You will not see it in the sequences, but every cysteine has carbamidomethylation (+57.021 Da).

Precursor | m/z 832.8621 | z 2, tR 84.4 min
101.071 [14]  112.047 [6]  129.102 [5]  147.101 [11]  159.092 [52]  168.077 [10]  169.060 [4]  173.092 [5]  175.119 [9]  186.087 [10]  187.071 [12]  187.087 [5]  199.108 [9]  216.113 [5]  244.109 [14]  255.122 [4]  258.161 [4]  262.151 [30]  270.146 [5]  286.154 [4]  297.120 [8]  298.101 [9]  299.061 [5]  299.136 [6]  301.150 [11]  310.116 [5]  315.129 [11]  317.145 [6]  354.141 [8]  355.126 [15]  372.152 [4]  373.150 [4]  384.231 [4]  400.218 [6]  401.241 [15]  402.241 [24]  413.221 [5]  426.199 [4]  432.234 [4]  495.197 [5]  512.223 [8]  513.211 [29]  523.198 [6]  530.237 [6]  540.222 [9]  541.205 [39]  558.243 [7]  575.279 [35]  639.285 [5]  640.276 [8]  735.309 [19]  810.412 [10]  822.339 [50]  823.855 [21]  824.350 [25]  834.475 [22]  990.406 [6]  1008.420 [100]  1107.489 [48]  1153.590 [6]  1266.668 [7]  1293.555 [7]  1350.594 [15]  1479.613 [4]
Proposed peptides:
  QGEGWVWSCPSESR, 0.99
Modified residues: only the fixed ones | Chemical formula: C71H101N21O24S | Cleavages seen: 10 of 13 | Measured neutral mass: 1663.710 Da
Annotation: y1 (175.119) | y2 (262.151) | y5 (575.279) | y6 (735.309) | y7 (822.339) | y8 (1008.420) | y9 (1107.489) | y11 (1350.594) | b2 (186.087) | b3 (315.129) | b4 (372.152) | y8-H2O (990.406) | b2-H2O (168.077) | b2-NH3 (169.060) | b3-H2O (297.120) | b3-NH3 (298.101) | b4-H2O (354.141) | b4-NH3 (355.126) | b5-H2O (540.222) | b5-NH3 (541.205) | b6-H2O (639.285) | b6-NH3 (640.276) | a1 (101.071) | prec-H2O++ (823.855) | prec-NH3++ (824.350) | internal GE (187.071) | internal GW-CO (216.113) | internal GW (244.109) | internal WV-CO (258.161) | internal WV (286.154) | internal EGW (373.150) | immonium W (159.092)

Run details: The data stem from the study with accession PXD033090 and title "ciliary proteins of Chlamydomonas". The material is from Chlamydomonas reinhardtii. Conditions of this sample: strain: 21gr (CC-1690, mt+); genotype: wild type; material: cilia. Digested with trypsin. Precursors were fragmented using HCD; instrument: Q Exactive HF.